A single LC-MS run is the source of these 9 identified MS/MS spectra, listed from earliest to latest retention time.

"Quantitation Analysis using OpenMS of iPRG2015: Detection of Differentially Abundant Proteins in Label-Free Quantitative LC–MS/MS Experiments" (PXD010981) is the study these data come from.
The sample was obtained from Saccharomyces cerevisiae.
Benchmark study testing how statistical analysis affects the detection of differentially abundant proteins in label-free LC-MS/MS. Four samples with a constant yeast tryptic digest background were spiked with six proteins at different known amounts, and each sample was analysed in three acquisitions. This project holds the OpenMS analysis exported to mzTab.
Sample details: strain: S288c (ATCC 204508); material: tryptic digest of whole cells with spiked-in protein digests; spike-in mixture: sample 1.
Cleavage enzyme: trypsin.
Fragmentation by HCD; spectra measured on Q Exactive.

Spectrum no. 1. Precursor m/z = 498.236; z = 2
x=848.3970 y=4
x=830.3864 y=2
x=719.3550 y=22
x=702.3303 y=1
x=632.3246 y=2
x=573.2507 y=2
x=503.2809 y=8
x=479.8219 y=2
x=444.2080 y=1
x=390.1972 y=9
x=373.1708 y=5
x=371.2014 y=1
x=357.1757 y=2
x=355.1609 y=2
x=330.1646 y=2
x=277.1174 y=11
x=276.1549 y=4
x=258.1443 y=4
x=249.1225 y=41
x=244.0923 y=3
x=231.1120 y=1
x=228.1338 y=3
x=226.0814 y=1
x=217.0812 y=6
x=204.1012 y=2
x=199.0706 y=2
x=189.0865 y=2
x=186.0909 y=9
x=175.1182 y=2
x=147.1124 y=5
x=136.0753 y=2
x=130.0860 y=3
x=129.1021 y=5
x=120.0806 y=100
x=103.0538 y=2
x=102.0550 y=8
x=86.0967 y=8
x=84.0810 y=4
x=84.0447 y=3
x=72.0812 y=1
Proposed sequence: FESELNEK (confident)
Order not fixed by the main ion series: none
Marked peaks: 147.1124 [y1 +K] | 276.1549 [y2 +E] | 390.1972 [y3 +N] | 503.2809 [y4 +L] | 632.3246 [y5 +E] | 719.3550 [y6 +S] | 848.3970 [y7 +E] | 277.1174 [b2 +FE] | 129.1021 [y1-18] | 130.0860 [y1-17] | 258.1443 [y2-18] | 373.1708 [y3-17] | 702.3303 [y6-17] | 830.3864 [y7-18] | 249.1225 [a2] | 189.0865 [int(ES-28)] | 199.0706 [int(ES-18)] | 217.0812 [int(ES)] | 226.0814 [int(NE-18)] | 228.1338 [int(LN)] | 244.0923 [int(NE)] | 330.1646 [int(SEL)] | 357.1757 [int(ELN)] | 444.2080 [int(SELN)] | 84.0447 [immonium E-18] | 84.0810 [immonium K-17] | 86.0967 [immonium L/I] | 102.0550 [immonium E] | 120.0806 [immonium F]

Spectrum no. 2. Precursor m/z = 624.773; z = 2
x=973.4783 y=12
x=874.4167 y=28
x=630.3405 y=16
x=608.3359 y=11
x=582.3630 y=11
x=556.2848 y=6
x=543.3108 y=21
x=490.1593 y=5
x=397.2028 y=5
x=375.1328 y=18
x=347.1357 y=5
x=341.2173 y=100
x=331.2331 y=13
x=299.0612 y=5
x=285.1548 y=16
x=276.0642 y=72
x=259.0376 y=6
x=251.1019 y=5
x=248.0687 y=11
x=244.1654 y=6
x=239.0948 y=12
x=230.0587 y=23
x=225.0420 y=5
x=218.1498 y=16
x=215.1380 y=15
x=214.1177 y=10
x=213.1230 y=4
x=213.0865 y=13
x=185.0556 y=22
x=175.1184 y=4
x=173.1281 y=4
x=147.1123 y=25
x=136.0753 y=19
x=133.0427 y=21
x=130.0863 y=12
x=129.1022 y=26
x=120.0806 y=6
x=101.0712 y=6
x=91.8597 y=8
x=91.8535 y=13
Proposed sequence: C(cam)DVDESPDIAK (confident)
Order not fixed by the main ion series: C1-D2, P7-D8
Marked peaks: 147.1123 [y1 +K] | 218.1498 [y2 +A] | 331.2331 [y3 +I] | 543.3108 [y5 +PD] | 630.3405 [y6 +S] | 874.4167 [y8 +DE] | 973.4783 [y9 +V] | 276.0642 [b2 +C(cam)D] | 375.1328 [b3 +V] | 490.1593 [b4 +D] | 129.1022 [y1-18] | 130.0863 [y1-17] | 133.0427 [a1] | 248.0687 [a2] | 347.1357 [a3] | 213.0865 [int(PD)]

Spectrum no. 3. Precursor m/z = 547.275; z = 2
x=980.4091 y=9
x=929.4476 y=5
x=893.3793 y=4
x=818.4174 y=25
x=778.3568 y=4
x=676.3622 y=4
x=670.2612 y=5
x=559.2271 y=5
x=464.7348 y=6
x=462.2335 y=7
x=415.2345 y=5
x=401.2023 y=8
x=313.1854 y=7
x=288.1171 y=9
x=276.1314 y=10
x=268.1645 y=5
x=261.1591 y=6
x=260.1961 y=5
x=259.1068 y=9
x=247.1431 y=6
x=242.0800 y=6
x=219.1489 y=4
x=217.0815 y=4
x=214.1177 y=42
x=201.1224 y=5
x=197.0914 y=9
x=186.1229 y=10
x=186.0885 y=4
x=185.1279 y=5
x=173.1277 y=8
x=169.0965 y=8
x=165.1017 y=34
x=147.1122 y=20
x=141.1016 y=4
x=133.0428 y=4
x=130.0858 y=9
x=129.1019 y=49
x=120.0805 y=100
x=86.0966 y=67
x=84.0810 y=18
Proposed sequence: FQGC(cam)NNLIK (probable)
Order not fixed by the main ion series: F1-Q2, G3-L7
Marked peaks: 147.1122 [y1 +K] | 260.1961 [y2 +I] | 818.4174 [y7] | 276.1314 [b2 +FQ] | 129.1019 [y1-18] | 130.0858 [y1-17] | 401.2023 [y7-17^2+] | 259.1068 [b2-17] | 929.4476 [b8-18] | 186.0885 [int(QG)] | 84.0810 [immonium K-17] | 86.0966 [immonium L/I] | 120.0805 [immonium F] | 133.0428 [immonium C(cam)]

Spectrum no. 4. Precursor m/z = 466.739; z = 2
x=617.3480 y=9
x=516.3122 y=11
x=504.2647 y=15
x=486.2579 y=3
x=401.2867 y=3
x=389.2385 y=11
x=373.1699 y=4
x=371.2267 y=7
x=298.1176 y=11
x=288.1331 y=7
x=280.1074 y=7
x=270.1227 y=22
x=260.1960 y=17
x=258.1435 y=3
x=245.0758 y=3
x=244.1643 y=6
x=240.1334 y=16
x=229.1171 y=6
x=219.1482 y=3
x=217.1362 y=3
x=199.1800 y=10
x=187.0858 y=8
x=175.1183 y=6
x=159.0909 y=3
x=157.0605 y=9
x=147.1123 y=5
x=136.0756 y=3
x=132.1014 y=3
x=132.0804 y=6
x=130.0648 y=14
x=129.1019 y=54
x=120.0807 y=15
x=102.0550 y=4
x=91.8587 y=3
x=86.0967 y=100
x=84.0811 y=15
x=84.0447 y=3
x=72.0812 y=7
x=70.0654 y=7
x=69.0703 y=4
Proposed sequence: EWIDEKL (confident)
Order not fixed by the main ion series: E1-W2
Marked peaks: 132.1014 [y1 +L] | 260.1960 [y2 +K] | 389.2385 [y3 +E] | 504.2647 [y4 +D] | 617.3480 [y5 +I] | 371.2267 [y3-18] | 486.2579 [y4-18] | 298.1176 [b2-18] | 102.0550 [a1] | 288.1331 [a2] | 229.1171 [int(ID)] | 240.1334 [int(EK-18)] | 245.0758 [int(DE)] | 258.1435 [int(EK)] | 373.1699 [int(DEK)] | 84.0447 [immonium E-18] | 84.0811 [immonium K-17] | 86.0967 [immonium L/I] | 159.0909 [immonium W]

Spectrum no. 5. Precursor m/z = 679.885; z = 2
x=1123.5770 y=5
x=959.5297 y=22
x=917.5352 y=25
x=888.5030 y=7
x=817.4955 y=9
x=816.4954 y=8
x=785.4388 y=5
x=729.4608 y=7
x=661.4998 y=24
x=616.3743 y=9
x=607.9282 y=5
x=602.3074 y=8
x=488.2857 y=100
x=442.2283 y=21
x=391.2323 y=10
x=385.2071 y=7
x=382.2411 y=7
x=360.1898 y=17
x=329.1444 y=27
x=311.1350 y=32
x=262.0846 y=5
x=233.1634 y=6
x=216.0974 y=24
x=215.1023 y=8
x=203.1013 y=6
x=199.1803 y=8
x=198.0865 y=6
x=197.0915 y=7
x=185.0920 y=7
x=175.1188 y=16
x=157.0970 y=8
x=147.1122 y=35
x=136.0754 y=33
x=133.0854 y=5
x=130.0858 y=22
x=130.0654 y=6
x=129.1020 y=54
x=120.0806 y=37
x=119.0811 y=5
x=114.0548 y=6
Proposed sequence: (ac)-ATNLTSLKPPFK (confident)
Order not fixed by the main ion series: P10-F11
Marked peaks: 147.1122 [y1 +K] | 391.2323 [y3 +PF] | 488.2857 [y4 +P] | 616.3743 [y5 +K] | 729.4608 [y6 +L] | 816.4954 [y7 +S] | 917.5352 [y8 +T] | 114.0548 [b1 +(ac)-A] | 215.1023 [b2 +T] | 329.1444 [b3 +N] | 442.2283 [b4 +L] | 129.1020 [y1-18] | 130.0858 [y1-17] | 197.0915 [b2-18] | 311.1350 [b3-18] | 198.0865 [int(TN-18)] | 216.0974 [int(TN)] | 120.0806 [immonium F]

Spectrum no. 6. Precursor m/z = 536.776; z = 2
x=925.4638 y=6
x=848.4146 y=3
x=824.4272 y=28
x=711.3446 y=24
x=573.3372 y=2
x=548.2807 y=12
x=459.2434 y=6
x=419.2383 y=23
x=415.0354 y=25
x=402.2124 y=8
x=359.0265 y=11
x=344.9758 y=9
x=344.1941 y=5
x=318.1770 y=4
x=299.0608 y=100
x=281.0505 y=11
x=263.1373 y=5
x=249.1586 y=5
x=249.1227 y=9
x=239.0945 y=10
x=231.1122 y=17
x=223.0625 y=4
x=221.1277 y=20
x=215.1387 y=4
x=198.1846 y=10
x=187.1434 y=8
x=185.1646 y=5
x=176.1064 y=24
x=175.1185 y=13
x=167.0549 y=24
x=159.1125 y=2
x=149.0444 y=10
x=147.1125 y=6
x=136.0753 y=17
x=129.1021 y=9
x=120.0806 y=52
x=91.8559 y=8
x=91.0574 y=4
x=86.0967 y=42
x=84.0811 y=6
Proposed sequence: FTLYEPFR (confident)
Order not fixed by the main ion series: F1-T2, P6-F7
Marked peaks: 175.1185 [y1 +R] | 419.2383 [y3 +PF] | 548.2807 [y4 +E] | 711.3446 [y5 +Y] | 824.4272 [y6 +L] | 249.1227 [b2 +FT] | 402.2124 [y3-17] | 231.1122 [b2-18] | 344.1941 [b3-18] | 221.1277 [a2] | 187.1434 [int(TL-28)] | 215.1387 [int(TL)] | 86.0967 [immonium L/I] | 120.0806 [immonium F] | 136.0753 [immonium Y]

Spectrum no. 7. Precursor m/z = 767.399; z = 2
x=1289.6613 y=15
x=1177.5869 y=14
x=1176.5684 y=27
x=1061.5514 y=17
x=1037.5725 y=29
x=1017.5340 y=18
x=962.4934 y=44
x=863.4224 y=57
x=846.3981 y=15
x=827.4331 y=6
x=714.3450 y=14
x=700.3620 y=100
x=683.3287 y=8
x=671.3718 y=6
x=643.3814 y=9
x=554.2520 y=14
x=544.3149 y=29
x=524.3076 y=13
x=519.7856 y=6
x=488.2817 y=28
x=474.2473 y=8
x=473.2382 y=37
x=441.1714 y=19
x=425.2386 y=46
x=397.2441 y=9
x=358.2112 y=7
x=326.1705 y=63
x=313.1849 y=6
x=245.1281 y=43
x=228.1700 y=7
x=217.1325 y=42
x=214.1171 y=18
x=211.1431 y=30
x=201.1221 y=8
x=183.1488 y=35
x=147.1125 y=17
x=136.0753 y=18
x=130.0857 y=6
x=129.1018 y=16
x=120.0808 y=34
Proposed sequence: FPLDVVYPDNNLK (confident)
Order not fixed by the main ion series: F1-P2, P8-D9, N10-L12
Marked peaks: 147.1125 [y1 +K] | 488.2817 [y4 +NNL] | 700.3620 [y6 +PD] | 863.4224 [y7 +Y] | 962.4934 [y8 +V] | 1061.5514 [y9 +V] | 1289.6613 [y11 +LD] | 245.1281 [b2 +FP] | 358.2112 [b3 +L] | 473.2382 [b4 +D] | 671.3718 [b6 +VV] | 129.1018 [y1-18] | 130.0857 [y1-17] | 683.3287 [y6-17] | 846.3981 [y7-17] | 217.1325 [a2] | 643.3814 [a6] | 183.1488 [int(PL-28)] | 211.1431 [int(PL)] | 326.1705 [int(PLD)] | 425.2386 [int(PLDV)] | 441.1714 [int(PDNN)] | 524.3076 [int(PLDVV)] | 554.2520 [int(PDNNL)] | 120.0808 [immonium F] | 136.0753 [immonium Y]

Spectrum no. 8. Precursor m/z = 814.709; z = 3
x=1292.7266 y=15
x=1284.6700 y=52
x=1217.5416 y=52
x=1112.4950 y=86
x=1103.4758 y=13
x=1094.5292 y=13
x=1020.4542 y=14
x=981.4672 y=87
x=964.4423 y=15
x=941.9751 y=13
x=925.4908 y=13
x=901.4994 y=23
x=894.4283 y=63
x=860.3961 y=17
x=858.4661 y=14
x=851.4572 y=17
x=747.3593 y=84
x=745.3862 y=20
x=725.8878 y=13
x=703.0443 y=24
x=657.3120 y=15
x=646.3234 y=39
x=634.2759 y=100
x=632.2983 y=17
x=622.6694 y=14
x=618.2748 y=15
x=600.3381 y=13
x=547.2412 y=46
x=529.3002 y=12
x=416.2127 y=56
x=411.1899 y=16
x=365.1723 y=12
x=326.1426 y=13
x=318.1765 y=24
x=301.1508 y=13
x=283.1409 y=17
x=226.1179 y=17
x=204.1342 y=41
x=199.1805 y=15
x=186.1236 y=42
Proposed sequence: KNPEYLDENNLMSFLSNDNGK (confident)
Order not fixed by the main ion series: K1-Y5, D7-N10, N17-D18, G20-K21
Marked peaks: 204.1342 [y2 +GK] | 318.1765 [y3 +N] | 547.2412 [y5 +ND] | 634.2759 [y6 +S] | 747.3593 [y7 +L] | 894.4283 [y8 +F] | 981.4672 [y9 +S] | 1112.4950 [y10 +M] | 632.2983 [b5] | 745.3862 [b6 +L] | 1217.5416 [b10] | 186.1236 [y2-18] | 301.1508 [y3-17] | 964.4423 [y9-17] | 226.1179 [b2-17] | 657.3120 [b11-17^2+] | 618.2748 [int(PEYLD)]

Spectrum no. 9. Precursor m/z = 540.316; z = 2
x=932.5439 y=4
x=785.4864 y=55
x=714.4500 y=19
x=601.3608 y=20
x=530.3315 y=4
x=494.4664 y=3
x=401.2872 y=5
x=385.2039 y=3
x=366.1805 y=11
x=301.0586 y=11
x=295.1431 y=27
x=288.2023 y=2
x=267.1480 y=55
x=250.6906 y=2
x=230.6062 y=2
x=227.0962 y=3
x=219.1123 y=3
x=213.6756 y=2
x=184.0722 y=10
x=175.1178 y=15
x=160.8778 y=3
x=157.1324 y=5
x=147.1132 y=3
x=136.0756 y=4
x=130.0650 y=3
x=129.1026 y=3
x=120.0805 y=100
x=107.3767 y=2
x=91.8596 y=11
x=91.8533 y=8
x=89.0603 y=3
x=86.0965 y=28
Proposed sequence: FFAIAEIIR (confident)
Order not fixed by the main ion series: none
Marked peaks: 175.1178 [y1 +R] | 288.2023 [y2 +I] | 401.2872 [y3 +I] | 530.3315 [y4 +E] | 601.3608 [y5 +A] | 714.4500 [y6 +I] | 785.4864 [y7 +A] | 932.5439 [y8 +F] | 295.1431 [b2 +FF] | 366.1805 [b3 +A] | 267.1480 [a2] | 219.1123 [int(FA)] | 86.0965 [immonium L/I] | 120.0805 [immonium F]